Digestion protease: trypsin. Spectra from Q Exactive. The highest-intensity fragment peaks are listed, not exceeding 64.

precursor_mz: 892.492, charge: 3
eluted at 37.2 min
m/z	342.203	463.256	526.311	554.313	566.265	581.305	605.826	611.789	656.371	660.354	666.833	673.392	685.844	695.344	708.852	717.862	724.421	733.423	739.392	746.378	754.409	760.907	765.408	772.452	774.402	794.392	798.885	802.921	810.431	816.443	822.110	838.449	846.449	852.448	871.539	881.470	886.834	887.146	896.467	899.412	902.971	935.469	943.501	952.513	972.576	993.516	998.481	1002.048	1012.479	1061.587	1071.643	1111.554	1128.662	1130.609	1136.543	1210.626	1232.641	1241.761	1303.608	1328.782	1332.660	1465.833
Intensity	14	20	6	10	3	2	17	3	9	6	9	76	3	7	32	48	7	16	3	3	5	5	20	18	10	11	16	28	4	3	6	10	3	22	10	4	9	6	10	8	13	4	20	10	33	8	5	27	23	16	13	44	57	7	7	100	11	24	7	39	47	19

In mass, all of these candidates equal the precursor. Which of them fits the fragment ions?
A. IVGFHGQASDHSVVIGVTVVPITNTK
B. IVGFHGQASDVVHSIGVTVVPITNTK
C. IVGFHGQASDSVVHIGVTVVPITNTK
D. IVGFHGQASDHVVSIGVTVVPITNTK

Option B.

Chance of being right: 99%
Labelled peaks:
1210.63  b12
673.39  y6
1128.66  y11
717.86  b14++
1111.55  b11
1328.78  y13
972.58  y9
708.85  b14-H2O++
802.92  b16++
1002.05  b20++
1241.76  y12
1012.48  b10
852.45  b17++
943.50  b19-H2O++
463.26  y4
765.41  b15-H2O++
1465.83  y14
772.45  y7
605.83  b12++
733.42  y14++
1061.59  y21++
902.97  b18++
1071.64  y10
794.39  b16-NH3++
554.31  b5
871.54  y8
952.51  b19++
774.40  b15++
656.37  y6-NH3
993.52  b20-NH3++
724.42  y14-H2O++
810.43  b8
739.39  b7